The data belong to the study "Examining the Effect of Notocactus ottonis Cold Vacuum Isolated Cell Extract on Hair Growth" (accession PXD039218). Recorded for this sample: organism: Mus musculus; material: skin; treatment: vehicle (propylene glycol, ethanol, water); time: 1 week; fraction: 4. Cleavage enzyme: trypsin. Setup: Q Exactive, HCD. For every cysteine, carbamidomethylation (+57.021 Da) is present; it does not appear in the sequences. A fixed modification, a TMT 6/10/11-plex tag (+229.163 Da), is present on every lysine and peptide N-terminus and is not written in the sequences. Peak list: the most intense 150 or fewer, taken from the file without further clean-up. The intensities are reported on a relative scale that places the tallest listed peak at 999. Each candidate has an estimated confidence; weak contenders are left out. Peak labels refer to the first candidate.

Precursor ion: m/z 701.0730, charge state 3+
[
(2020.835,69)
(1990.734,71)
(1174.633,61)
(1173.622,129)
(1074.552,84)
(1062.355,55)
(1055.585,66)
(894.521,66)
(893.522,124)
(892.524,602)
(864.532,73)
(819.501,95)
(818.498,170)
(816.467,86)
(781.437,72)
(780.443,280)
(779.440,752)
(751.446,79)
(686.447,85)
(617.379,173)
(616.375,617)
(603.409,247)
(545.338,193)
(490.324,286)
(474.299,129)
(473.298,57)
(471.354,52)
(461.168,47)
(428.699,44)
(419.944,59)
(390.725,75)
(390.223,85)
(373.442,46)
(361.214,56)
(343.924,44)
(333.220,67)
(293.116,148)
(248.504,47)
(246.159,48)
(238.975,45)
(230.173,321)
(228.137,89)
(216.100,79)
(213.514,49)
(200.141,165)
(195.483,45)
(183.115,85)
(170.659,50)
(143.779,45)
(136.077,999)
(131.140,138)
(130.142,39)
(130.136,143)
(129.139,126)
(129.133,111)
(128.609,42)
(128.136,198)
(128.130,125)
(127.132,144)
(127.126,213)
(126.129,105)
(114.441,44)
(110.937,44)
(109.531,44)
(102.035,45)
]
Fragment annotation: 490.324 y2, 603.409 y3, 818.498 y5, 361.214 b1, 474.299 b2, 545.338 b3, 616.375 b4, 779.440 b5, 892.524 b6, 1055.585 b7, 473.298 y2-NH3, 333.220 a1, 751.446 a5, 864.532 a6, 216.100 SQ internal, 293.116 YE internal, 471.354 LK internal, 686.447 SQLK internal, 136.077 imm Y, 230.173 whole tag, 126.129 reporter ion, 127.126 reporter ion, 127.132 reporter ion, 128.130 reporter ion, 128.136 reporter ion, 129.133 reporter ion, 129.139 reporter ion, 130.136 reporter ion, 130.142 reporter ion, 131.140 reporter ion, 617.379 b4 isotope, 780.443 b5 isotope, 819.501 y5 isotope, 893.522 b6 isotope, 894.521 b6 2nd isotope
Top candidate: MLAAYLYEVSQLKN
Confidence in the match: 99%
Competing matches: nothing close
Precursor error: +13.2 ppm | Backbone bonds with an ion: 10 of 13 | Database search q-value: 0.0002 | Neutral mass: 2100.197 Da